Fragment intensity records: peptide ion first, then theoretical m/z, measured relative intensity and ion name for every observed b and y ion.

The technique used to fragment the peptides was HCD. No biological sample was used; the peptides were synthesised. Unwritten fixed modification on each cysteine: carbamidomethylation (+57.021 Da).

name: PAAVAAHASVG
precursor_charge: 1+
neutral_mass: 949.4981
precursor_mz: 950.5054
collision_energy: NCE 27
470.236 [59] (y_5); 481.277 [27] (b_6); 541.273 [22] (y_6); 612.310 [19] (y_7); 618.336 [57] (b_7)
689.373 [100] (b_8); 776.405 [52] (b_9); 782.416 [10] (y_9); 875.473 [56] (b_10)
END

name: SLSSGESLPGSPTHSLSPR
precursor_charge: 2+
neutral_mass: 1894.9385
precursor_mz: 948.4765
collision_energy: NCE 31
175.119 [1] (y_1); 201.123 [5] (b_2); 272.172 [4] (y_2); 288.155 [2] (b_3); 359.204 [4] (y_3)
472.288 [2] (y_4); 559.320 [5] (y_5); 561.251 [4] (b_6); 568.296 [16] (y_11 2+); 624.838 [2] (y_12 2+)
648.284 [4] (b_7); 668.354 [1] (y_13 2+); 696.379 [3] (y_6); 761.368 [3] (b_8); 804.902 [1] (y_16 2+)
848.418 [3] (y_17 2+); 894.479 [15] (y_8); 981.511 [3] (y_9); 1038.533 [6] (y_10); 1135.585 [100] (y_11)
1248.670 [6] (y_12); 1335.702 [9] (y_13); 1464.744 [2] (y_14); 1521.766 [2] (y_15); 1695.830 [1] (y_17)
END

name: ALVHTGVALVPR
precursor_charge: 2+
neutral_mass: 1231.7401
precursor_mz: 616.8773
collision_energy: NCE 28
175.119 [2] (y_1); 185.128 [20] (b_2); 272.172 [16] (y_2); 284.197 [6] (b_3); 371.240 [9] (y_3)
421.256 [26] (b_4); 475.283 [100] (y_9 2+); 484.324 [6] (y_4); 522.303 [22] (b_5); 524.817 [32] (y_10 2+)
555.361 [20] (y_5); 579.325 [5] (b_6); 581.359 [6] (y_11 2+); 654.430 [9] (y_6); 678.393 [9] (b_7)
711.451 [58] (y_7); 749.430 [5] (b_8); 812.499 [82] (y_8); 862.515 [7] (b_9); 949.558 [38] (y_9)
961.583 [7] (b_10); 1048.626 [7] (y_10)
END